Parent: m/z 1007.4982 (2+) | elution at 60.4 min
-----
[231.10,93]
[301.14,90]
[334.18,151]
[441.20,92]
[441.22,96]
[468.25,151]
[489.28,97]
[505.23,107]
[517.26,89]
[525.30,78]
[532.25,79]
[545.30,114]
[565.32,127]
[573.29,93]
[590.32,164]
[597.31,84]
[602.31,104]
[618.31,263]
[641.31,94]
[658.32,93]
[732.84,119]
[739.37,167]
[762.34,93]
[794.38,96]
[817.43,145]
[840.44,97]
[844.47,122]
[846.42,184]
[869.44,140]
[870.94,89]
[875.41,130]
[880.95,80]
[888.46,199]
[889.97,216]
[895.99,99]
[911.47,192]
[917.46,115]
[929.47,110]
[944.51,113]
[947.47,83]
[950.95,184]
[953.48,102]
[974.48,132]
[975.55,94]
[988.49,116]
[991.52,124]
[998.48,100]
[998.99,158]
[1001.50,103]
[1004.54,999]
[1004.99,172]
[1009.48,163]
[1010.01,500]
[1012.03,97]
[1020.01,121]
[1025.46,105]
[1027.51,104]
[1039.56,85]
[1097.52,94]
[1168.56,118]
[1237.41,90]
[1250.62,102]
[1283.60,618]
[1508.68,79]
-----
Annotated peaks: 545.30 y5+; 739.37 y7+; 840.44 y8+; 911.47 y9+; 1097.52 y11+; 1168.56 y12+; 1283.60 y13+; 869.44 y17++; 505.23 b4+; 618.31 b5+; 846.42 b7+; 917.46 b8+; 988.49 b9+; 1009.48 y10-NH3+; 590.32 a5+; 998.48 precursor-H2O++; 998.99 precursor-NH3++
Interpretation: EFLDLIDAADATGHADIAR
Probability correct: 0.99
Other contenders: none close
PTMs: none | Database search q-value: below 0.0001 | Residues whose order the peaks leave open: E1-F2, L3-D4, G13-H14, A15-R19

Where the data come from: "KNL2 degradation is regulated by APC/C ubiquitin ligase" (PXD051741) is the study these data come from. This one is from Arabidopsis thaliana. Sample conditions: extract: IgG bead affinity purification, in-gel tryptic digest. Peptides were produced with trypsin as the protease. Note that the instrument was maXis.